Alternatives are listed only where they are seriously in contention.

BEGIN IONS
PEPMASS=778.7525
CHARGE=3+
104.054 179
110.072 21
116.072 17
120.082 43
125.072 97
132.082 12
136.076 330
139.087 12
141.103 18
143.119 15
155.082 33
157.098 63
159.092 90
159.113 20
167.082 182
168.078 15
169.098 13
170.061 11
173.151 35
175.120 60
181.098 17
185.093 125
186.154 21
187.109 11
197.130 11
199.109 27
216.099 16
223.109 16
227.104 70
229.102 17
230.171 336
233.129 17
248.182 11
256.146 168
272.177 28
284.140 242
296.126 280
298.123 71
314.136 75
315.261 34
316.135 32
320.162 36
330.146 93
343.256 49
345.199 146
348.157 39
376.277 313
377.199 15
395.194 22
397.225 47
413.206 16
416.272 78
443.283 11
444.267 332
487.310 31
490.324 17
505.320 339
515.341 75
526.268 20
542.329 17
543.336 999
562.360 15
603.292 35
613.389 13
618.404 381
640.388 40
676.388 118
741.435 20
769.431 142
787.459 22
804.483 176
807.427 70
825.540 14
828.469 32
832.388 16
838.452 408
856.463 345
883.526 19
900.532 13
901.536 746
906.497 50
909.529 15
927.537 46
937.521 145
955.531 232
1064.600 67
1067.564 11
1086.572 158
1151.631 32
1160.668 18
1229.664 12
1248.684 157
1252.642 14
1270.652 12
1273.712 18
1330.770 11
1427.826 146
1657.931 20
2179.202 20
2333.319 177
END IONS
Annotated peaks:
- y1, 376.277
- y2, 505.320
- y3, 618.404
- y4, 804.483
- y5, 901.536
- y6, 1064.600
- y7, 1151.631
- y8, 1248.684
- b1, 345.199
- b2, 444.267
- b3, 543.336
- b4, 640.388
- b5, 769.431
- b6, 856.463
- b7, 955.531
- b8, 1086.572
- b10, 1270.652
- y2-H2O, 487.310
- y4-NH3, 787.459
- y5-H2O, 883.526
- b6-H2O, 838.452
- b7-H2O, 937.521
- b10-H2O, 1252.642
- a2, 416.272
- a3, 515.341
- a5, 741.435
- a6, 828.469
- a7, 927.537
- int. PS-CO, 157.098
- int. SV-CO, 159.113
- int. PS-H2O, 167.082
- int. SV-H2O, 169.098
- int. PS, 185.093
- int. SV, 187.109
- int. VP, 197.130
- int. PE-CO, 199.109
- int. PE, 227.104
- int. MP, 229.102
- int. PW-CO, 256.146
- int. PW, 284.140
- int. PES-H2O, 296.126
- int. MPS-H2O, 298.123
- int. PES, 314.136
- int. MPS, 316.135
- int. PSY-H2O, 330.146
- int. PSY, 348.157
- int. PWL, 397.225
- int. VPES, 413.206
- int. PWLE, 526.268
- M immonium, 104.054
- Y immonium, 136.076
- W immonium, 159.092
- cleaved tag, 230.171
Best hit: [TMT6plex]-DVVPESVMPSYPWLEK[TMT6plex] [almost certain]
PTMs: a TMT 6/10/11-plex tag on the N-terminus and a TMT 6/10/11-plex tag on K16 | Formula: C103[13C]8H170N20[15N]2O30S | Calculated mass: 2333.2383 Da | Backbone bonds with an ion: 15 of 15 | Protein's organism: Cupriavidus necator | Precursor neutral mass: 2333.236 Da

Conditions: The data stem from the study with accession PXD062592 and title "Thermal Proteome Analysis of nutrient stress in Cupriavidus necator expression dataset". The sample was prepared from Cupriavidus necator H16. Conditions of this sample: strain: H16; material: cells. Peptides were produced with trypsin as the protease. Acquisition instrument: Q Exactive. Peaks come from MaxQuant's processed lists, in which most multiply charged fragments are given as 1+.